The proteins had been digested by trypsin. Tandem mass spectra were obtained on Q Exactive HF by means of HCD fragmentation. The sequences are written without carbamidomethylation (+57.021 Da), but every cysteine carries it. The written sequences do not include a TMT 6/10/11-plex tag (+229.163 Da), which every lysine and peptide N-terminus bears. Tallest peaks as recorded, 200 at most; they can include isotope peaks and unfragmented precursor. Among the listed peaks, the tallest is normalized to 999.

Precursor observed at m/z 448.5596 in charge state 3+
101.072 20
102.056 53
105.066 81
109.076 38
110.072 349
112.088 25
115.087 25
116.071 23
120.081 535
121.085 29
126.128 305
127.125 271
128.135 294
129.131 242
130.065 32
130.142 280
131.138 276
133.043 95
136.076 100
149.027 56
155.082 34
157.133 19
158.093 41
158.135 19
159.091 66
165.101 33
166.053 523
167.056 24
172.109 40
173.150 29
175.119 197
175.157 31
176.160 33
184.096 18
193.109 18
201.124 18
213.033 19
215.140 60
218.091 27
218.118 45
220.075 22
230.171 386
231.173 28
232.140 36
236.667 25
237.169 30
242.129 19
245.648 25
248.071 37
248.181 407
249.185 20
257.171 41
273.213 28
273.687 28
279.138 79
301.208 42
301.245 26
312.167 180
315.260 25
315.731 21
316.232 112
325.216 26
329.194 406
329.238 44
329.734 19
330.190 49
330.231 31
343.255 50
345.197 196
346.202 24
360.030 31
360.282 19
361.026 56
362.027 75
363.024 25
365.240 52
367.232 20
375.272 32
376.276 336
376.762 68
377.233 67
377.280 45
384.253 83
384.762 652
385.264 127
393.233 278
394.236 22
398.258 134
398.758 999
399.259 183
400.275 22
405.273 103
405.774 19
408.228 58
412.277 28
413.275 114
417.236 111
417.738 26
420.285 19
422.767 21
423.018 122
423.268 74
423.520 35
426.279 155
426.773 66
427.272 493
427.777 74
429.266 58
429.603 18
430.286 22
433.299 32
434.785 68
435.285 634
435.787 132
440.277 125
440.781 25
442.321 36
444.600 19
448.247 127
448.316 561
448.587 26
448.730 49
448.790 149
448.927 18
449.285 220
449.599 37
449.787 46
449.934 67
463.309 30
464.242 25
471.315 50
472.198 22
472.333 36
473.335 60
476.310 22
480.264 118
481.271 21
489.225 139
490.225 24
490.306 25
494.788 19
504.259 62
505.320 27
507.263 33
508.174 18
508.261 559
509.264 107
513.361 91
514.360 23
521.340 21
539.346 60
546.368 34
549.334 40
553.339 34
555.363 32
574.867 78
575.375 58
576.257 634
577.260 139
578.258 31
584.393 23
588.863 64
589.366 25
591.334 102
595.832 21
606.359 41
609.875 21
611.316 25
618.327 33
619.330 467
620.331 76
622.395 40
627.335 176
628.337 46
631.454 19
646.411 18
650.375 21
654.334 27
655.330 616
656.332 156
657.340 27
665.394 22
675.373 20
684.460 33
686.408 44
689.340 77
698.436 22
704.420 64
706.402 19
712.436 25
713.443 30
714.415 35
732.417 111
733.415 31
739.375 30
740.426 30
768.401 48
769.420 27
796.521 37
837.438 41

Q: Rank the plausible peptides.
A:
1) DYFISCPGR, almost certain

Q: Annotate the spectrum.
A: 112.088 -> immonium R-NH3; 120.081 -> immonium F; 121.085 -> immonium F iso1; 126.128 -> reporter ion; 127.125 -> reporter ion; 128.135 -> reporter ion; 129.131 -> reporter ion; 130.142 -> reporter ion; 131.138 -> reporter ion; 133.043 -> immonium C(cam); 136.076 -> immonium Y; 158.093 -> y1-NH3; 165.101 -> y3²⁺; 175.119 -> y1; 230.171 -> whole tag; 231.173 -> whole tag iso1; 232.140 -> y2; 312.167 -> y3-NH3; 329.194 -> y3; 345.197 -> b1; 346.202 -> b1 iso1; 472.198 -> y4-NH3; 480.264 -> a2; 481.271 -> a2 iso1; 489.225 -> y4; 490.225 -> y4 iso1; 508.261 -> b2; 509.264 -> b2 iso1; 576.257 -> y5; 577.260 -> y5 iso1; 578.258 -> y5 iso2; 627.335 -> a3; 628.337 -> a3 iso1; 655.330 -> b3; 656.332 -> b3 iso1; 657.340 -> b3 iso2; 689.340 -> y6; 837.438 -> b5-H2O